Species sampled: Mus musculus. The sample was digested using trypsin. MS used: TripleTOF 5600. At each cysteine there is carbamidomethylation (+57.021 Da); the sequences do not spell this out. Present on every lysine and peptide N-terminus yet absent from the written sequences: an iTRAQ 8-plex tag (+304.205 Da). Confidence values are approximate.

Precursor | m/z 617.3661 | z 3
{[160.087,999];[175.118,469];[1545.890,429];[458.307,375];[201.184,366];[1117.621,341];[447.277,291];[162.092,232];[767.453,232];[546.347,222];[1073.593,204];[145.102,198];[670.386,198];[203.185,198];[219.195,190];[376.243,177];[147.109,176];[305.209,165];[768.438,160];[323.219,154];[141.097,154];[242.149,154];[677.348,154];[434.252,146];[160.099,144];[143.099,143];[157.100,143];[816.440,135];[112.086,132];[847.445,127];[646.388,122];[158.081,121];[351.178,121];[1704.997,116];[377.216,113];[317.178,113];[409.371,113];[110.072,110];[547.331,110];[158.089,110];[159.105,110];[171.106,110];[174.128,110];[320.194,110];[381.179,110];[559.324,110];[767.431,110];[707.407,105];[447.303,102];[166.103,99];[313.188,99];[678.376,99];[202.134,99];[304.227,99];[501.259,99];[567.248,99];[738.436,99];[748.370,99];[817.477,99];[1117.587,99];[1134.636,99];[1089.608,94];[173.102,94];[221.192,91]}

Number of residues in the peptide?
15 residues long.

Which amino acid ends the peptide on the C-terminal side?
Arginine, R.

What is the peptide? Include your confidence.
1. AAVAVPNRPPDAVLR [99%]

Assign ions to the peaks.
112.09 is imm. R-NH3 | 158.09 is y1-NH3 | 175.12 is y1 | 242.15 is internal AVA | 305.21 is whole tag | 376.24 is b1 | 447.28 is b2 | 458.31 is y4 | 546.35 is b3 | 670.39 is y6 | 767.43 is y7 | 1117.62 is y10-NH3 | 1134.64 is y10 | 1545.89 is b13-NH3